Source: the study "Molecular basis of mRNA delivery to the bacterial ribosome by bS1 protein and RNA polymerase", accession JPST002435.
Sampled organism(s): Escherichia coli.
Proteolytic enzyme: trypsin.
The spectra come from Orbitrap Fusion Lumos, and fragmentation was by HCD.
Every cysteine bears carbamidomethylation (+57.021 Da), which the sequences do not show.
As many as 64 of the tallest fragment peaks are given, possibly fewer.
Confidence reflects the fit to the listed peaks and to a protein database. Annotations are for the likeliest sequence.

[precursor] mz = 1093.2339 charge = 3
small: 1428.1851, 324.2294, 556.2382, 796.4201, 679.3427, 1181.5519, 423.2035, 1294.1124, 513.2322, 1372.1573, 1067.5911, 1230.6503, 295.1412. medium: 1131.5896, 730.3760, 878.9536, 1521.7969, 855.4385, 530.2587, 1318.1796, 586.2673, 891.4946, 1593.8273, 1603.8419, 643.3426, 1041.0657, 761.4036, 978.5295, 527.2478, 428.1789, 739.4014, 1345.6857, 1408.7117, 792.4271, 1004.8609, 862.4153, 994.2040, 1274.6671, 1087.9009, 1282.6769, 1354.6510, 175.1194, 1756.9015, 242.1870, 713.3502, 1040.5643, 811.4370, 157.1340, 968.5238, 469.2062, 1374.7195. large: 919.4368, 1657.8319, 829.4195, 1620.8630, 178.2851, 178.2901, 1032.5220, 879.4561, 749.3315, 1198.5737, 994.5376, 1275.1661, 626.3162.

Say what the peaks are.
y1 175.1194 | internal-PII 324.2294 | y3 423.2035 | internal-PSQD 428.1789 | internal-PANGE 469.2062 | b5-NH3 513.2322 | internal-PSQDV 527.2478 | b5 530.2587 | y4 586.2673 | b6-NH3 626.3162 | b6 643.3426 | b7-NH3 713.3502 | b7 730.3760 | y5 749.3315 | y14++ 829.4195 | y7-CH4SO 855.4385 | y6 862.4153 | y15++ 878.9536 | y15++ isotope 879.4561 | y7 919.4368 | y8-CH4SO 968.5238 | y8 1032.5220 | y18++ 1040.5643 | y18++ isotope 1041.0657 | y9-CH4SO 1067.5911 | y9 1131.5896 | b12-NH3 1181.5519 | b12 1198.5737 | y10 1230.6503 | y23++ 1274.6671 | y23++ isotope 1275.1661 | y24++ 1318.1796 | y11 1345.6857 | y25++ 1374.7195 | b14 1408.7117 | b15 1521.7969 | y14-CH4SO 1593.8273 | b16-NH3 1603.8419 | b16 1620.8630 | y14 1657.8319 | y15 1756.9015

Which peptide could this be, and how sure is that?
STNNILSPANGEPIIVPSQDVVLGLYYM(ox)TR - 0.99

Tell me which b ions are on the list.
b5, b6, b7, b12, b14, b15 and b16.

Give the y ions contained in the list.
y1, y3, y4, y5, y6, y7, y8, y9, y10, y11, y14, y15, y18, y23, y24 and y25.